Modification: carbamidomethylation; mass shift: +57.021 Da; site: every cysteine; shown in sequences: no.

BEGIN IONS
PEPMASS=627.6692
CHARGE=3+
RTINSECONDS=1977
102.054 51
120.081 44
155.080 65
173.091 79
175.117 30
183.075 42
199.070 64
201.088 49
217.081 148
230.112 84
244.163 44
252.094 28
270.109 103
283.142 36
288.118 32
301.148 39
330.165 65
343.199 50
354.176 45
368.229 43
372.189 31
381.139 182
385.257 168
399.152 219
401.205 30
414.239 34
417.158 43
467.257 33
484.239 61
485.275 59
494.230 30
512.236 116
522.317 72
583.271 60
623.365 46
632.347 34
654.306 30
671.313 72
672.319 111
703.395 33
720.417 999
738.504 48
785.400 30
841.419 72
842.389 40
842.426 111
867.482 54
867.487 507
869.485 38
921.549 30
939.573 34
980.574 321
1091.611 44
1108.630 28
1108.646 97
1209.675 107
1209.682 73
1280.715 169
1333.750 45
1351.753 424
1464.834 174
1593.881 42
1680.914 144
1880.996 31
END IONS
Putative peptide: EASEIAATQLFPTHPIR (99%)
Modifications: none | Chemical formula: C84H133N23O26 | Theoretical neutral mass: 1879.9792 Da | Precursor error: +3.5 ppm | Share of listed intensity explained: 72% | Backbone bonds with an ion: 14 of 16 | Neutral mass: 1879.986 Da | Order not fixed by the main ion series: E1-A2, P15-I16
Ion assignments: a1 (102.054), Imm-F (120.081), a2 (173.091), y1 (175.117), b2-H2O (183.075), SE-H2O internal (199.070), b2 (201.088), SE internal (217.081), TQ internal (230.112), b3-H2O (270.109), b3 (288.118), SEI internal (330.165), TQL internal (343.199), y3-NH3 (368.229), AATQ internal (372.189), y3 (385.257), b4-H2O (399.152), ASEI internal (401.205), ATQL internal (414.239), b4 (417.158), b5-H2O (512.236), y4 (522.317), b6-H2O (583.271), y5 (623.365), y11-NH3++ (632.347), b7-H2O (654.306), b7 (672.319), y6-NH3 (703.395), y6 (720.417), y7 (867.482), y8 (980.574), y9-NH3 (1091.611), y9 (1108.630), y10 (1209.675), y11 (1280.715), y12-H2O (1333.750), y12 (1351.753), y13 (1464.834), y14 (1593.881), y15 (1680.914), parent (1880.996)

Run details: In terms of species, the sample is from Schistosoma haematobium. First in-depth proteomic characterisation of Schistosoma haematobium extracts that interact with the host: adult excretory/secretory products, adult tegument, egg excretory/secretory products and soluble egg antigens. Adult ES, tegument and egg ES were fractionated by OFFGEL electrophoresis into 24 fractions per replicate, while soluble egg antigen samples were digested in solution; numbers of replicates differ between extracts. Sample conditions: strain: Egyptian strain. enzyme=trypsin. The mass spectrometer used for acquisition was TripleTOF 5600.